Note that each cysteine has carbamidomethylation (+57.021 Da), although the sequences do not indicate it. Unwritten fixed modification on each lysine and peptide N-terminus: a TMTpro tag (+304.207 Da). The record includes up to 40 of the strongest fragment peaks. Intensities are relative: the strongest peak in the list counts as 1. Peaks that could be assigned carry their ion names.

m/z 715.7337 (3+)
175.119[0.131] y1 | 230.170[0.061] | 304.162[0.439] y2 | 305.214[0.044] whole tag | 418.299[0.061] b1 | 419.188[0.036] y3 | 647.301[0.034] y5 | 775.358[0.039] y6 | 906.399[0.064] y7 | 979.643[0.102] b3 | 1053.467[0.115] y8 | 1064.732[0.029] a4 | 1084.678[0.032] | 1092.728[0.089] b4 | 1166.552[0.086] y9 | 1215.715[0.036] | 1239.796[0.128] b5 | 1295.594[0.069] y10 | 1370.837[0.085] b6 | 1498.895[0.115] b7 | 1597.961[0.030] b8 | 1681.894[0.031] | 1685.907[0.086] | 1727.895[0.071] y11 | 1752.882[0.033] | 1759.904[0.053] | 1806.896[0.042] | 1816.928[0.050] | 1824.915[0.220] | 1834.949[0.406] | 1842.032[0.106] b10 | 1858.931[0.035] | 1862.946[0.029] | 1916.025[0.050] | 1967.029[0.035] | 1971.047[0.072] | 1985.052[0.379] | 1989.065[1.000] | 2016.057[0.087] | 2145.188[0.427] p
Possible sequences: {"LKEIFMQVEDER": "99%"}
PTMs: only the fixed ones
Calculated mass: 2144.1797 Da
Mass error: -0.2 ppm
Bond coverage: 11 of 11
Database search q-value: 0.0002
Precursor neutral mass: 2144.179 Da
Order not shown by the fragments: none

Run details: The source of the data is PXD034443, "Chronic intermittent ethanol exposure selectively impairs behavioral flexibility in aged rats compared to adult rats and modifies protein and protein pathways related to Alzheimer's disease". Sample species: Rattus norvegicus. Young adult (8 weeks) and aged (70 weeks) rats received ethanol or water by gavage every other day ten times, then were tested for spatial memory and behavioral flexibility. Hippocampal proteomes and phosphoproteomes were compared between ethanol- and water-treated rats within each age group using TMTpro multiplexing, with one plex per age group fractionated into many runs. Recorded for this sample: material: hippocampus; time: young adult (8 weeks old at start); tmt mix: ethanol gavage and water gavage rats; fraction: 10. The proteins were cleaved with trypsin. Acquisition instrument: Q Exactive HF.